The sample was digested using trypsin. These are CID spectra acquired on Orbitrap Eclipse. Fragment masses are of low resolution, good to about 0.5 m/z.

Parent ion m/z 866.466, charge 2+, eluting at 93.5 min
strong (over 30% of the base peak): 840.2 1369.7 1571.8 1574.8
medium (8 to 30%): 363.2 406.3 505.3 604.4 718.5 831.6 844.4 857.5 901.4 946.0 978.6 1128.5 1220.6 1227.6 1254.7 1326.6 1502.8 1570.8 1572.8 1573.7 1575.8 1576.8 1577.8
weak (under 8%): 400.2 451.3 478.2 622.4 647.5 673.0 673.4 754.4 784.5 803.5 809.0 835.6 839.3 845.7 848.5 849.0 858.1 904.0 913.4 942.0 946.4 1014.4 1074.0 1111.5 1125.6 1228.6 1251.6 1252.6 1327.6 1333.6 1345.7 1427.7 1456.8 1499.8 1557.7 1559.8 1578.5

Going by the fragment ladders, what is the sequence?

Precursor: m/z 866.466; charge: 2+; neutral mass: 1730.917 Da.

y series, read from the C-terminus, beginning at water plus a proton (19.018):
y(n) 363.2: +344.2 = unidentified residues
y(n) 478.2: +115.0 = D
y(n) 754.4: +276.2 = a mass that would fit E + F, or E + M(+15.99), or L/I + Y
y(n) 901.4: +147.0 = F
y(n) 1014.4: +113.0 = L/I
y(n) 1128.5: +114.1 = N
y(n) 1227.6: +99.1 = V
y(n) 1326.6: +99.0 = V
From the final y ion to the whole peptide (MH+): 405.3 = T with the terminal +304.21

b ladder (N-terminus first), start = proton (1.007):
b1 406.3: +405.3 = T with the terminal +304.21
b2 505.3: +99.0 = V
b3 604.4: +99.1 = V
b4 718.5: +114.1 = N
b5 831.6: +113.1 = L/I
b6 978.6: +147.0 = F
b7 1125.6: +147.0 = F
b8 1254.7: +129.1 = E
b9 1369.7: +115.0 = D
b10 1456.8: +87.1 = S
b11 1557.7: +100.9 = T
Gap from the last b ion to MH+ - H2O: 156.2 = R

Peptide matched to the spectrum: (+304.21)-TVVNLFFEDSTR, computed mass 1730.916 Da. Note that the steps do not separate L from I.

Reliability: 99%
Marked peaks:
  363.2 y3
  406.3 b1
  451.3 y7^2+
  478.2 y4
  505.3 b2
  604.4 b3
  718.5 b4
  754.4 y6
  803.5 a5
  831.6 b5
  857.5 p-18^2+
  901.4 y7
  978.6 b6
  1014.4 y8
  1111.5 y9-17
  1125.6 b7
  1128.5 y9
  1227.6 y10
  1228.6 y10 isotope
  1254.7 b8
  1326.6 y11
  1327.6 y11 isotope
  1369.7 b9
  1456.8 b10
  1557.7 b11